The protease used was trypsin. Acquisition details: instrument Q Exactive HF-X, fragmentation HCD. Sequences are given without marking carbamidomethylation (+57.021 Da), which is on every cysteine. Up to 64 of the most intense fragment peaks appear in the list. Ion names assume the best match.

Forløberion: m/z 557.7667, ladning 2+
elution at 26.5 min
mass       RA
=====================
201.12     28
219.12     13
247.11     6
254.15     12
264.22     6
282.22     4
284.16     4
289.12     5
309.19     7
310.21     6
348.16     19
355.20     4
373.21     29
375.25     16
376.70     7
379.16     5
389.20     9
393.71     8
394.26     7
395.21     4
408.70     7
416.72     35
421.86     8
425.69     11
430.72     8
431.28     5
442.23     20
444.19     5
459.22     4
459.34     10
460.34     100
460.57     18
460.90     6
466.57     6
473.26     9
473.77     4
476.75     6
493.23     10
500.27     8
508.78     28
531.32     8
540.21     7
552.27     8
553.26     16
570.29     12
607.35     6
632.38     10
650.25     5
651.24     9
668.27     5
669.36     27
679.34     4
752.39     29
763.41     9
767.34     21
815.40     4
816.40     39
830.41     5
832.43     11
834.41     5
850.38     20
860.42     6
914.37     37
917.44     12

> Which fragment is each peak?
y4 (394.26) | y5 +H (531.32) | y6 +T (632.38) | y7 +M (763.41) | y7-18^2 (373.21) | y8-98 (832.43) | y8-98^2 (416.72) | y9-98^2 (473.26) | b3-98 (254.15) | b8-98 (767.34) | parent-98^2 (508.78)

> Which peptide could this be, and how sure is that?
ALS(+79.97)MTHGSVK(+4.03) [0.98]

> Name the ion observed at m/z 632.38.
It is y6 at m/z 632.38: the last 6 residues (THGSVK), charge 1+.